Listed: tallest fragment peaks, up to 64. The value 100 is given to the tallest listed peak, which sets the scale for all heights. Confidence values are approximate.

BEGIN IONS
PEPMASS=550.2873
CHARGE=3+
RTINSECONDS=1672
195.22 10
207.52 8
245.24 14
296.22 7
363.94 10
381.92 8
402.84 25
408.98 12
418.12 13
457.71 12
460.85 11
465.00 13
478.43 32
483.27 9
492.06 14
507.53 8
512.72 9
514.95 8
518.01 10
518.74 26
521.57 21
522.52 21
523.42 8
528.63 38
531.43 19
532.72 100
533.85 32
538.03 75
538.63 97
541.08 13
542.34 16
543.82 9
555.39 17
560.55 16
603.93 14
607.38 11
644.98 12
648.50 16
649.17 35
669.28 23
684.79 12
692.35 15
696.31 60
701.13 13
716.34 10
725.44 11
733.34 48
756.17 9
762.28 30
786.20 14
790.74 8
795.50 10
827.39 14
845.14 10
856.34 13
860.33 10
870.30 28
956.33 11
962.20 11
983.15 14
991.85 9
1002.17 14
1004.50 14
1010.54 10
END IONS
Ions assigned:
  408.98 y3
  669.28 y5
  756.17 y6
  870.30 y7
  492.06 y8²⁺
  696.31 y12²⁺
  507.53 y13³⁺
  555.39 b10-H2O²⁺
  733.34 b13-H2O²⁺
Peptide matches:
1. EKSLAHLNSFLDKM(ox) (confidence 99%)
Chemical formula: C72H117N19O23S
Monoisotopic mass: 1647.8290 Da
Precursor error: +6.7 ppm
Bond coverage: 7 of 13
Observed mass: 1647.840 Da
Residues the ladder does not order: S3-H6, F10-L11, D12-M14

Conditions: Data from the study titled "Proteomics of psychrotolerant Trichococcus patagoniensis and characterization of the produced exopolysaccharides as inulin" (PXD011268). Species of origin: Trichococcus patagoniensis. Sample conditions: strain: DSM 18806T; material: cells; treatment: growth at 0 °C; extract: French press lysate, in-gel tryptic digest; fraction: gel slice b. Proteolytic enzyme: trypsin. Measured on LTQ Orbitrap (CID). Fragment masses are of low resolution, good to about 0.5 m/z.